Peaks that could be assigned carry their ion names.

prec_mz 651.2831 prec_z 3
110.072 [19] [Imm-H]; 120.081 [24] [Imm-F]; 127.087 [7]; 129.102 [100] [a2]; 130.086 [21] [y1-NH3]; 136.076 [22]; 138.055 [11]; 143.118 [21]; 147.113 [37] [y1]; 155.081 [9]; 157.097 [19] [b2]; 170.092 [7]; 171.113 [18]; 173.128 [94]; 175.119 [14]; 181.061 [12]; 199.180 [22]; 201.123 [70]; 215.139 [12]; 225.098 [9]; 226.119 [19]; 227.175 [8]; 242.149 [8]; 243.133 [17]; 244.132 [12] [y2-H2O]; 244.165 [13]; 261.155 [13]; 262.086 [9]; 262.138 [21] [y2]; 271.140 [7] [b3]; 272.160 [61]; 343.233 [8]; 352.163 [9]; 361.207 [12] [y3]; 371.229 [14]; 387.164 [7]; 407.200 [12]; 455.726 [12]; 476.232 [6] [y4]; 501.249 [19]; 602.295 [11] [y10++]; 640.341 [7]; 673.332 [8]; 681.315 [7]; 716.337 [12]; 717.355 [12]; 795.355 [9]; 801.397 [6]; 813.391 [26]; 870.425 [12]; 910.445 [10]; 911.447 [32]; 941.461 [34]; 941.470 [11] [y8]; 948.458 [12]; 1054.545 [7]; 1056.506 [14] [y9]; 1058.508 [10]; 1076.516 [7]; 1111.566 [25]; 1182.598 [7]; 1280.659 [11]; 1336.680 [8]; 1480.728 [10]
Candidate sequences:
- GVNM(+15.99)TDDFDSHLQDVDK - very strong
Formula: C80H122N22O33S | Mass error: +0.5 ppm | Bonds covered: 9 of 16 | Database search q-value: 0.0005 | Order not fixed by the main ion series: G1-V2, M4-D7, S10-Q13

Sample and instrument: Organisms in this study: Spodoptera frugiperda and Trichoplusia ni. Digestion protease: trypsin. Fragment peaks have been charge-reduced to 1+ wherever their charge could be determined.